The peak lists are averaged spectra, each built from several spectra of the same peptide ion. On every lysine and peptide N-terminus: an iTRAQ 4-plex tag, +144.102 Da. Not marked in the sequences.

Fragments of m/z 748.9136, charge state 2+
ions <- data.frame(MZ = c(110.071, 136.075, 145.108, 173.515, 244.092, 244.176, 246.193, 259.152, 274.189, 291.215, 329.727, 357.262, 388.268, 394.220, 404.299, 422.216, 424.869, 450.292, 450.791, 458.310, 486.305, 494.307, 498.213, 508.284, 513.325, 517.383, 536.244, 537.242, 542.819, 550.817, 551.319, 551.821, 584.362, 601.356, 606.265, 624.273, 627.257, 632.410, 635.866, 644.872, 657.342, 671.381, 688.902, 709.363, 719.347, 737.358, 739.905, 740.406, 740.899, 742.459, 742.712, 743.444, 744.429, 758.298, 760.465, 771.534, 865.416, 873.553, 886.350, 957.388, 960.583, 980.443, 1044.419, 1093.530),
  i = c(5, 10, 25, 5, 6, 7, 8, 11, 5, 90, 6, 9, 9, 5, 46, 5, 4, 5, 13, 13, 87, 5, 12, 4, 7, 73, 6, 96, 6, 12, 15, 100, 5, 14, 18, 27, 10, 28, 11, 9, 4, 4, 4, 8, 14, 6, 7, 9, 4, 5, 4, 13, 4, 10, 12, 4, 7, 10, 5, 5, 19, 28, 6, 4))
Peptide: NYDSIQDLIK [high, 99%]
PTMs: only the fixed ones
Molecular formula: C61[13C]6H109N15[15N]2O21
Calculated mass: 1495.8126 Da
Explained intensity: 57%
Bond coverage: 9 of 9
Residues the ladder does not order: none
Assigned peaks: 537.24 b3 | 291.22 y1 | 517.38 y3 | 404.30 y2 | 980.44 b7 | 632.41 y4 | 624.27 b4 | 145.11 whole tag | 960.58 y7 | 606.27 b4-H2O | 719.35 b5-H2O | 743.44 y5-NH3 | 760.47 y5 | 259.15 b1 | 136.08 Y immonium | 873.55 y6 | 740.41 parent-NH3^2+ | 709.36 a5 | 739.91 parent-H2O^2+ | 865.42 b6 | 244.09 internal QD | 737.36 b5 | 394.22 a2 | 422.22 b2 | 274.19 y1-NH3 | 742.46 y5-H2O | 1093.53 b8 | 740.90 parent-NH3^2+ M+1

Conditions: Origin (species): Plasmodium falciparum. These are HCD spectra.